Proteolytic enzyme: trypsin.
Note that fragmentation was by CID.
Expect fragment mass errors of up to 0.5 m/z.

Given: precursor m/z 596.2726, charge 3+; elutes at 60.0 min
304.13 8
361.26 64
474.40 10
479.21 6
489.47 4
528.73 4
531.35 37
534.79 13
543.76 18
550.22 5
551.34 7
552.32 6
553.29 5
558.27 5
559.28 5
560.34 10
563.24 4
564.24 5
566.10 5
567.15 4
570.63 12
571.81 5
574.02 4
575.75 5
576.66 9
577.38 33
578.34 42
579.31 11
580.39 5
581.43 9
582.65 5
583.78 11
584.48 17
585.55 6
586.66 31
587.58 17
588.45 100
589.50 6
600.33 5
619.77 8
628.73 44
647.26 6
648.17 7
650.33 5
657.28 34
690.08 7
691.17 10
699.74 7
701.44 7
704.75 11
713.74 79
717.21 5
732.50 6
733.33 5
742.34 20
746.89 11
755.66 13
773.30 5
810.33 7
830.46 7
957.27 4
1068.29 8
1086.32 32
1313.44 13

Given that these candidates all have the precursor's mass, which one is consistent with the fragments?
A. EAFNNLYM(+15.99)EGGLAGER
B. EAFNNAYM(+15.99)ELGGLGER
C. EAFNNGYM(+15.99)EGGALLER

(B)
Matched b and y ions by option: 4 for A, 15 for B and 3 for C.

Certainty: very strong, 99%
What each peak is: 588.45 is y6, 713.74 is b13 2+, 361.26 is y3, 628.73 is b11 2+, 531.35 is y5, 657.28 is b12 2+, 1086.32 is b9, 742.34 is b14 2+, 543.76 is b9 2+, 1313.44 is b12, 534.79 is b9-H2O 2+, 704.75 is b13-H2O 2+, 474.40 is y4, 304.13 is y2, 830.46 is y8, 810.33 is b7, 701.44 is y7, 479.21 is b8 2+, 647.26 is b6, 589.50 is y6 isotope, 559.28 is b5-NH3, 558.27 is b5-H2O, 600.33 is b10 2+, 957.27 is b8, 489.47 is y9 2+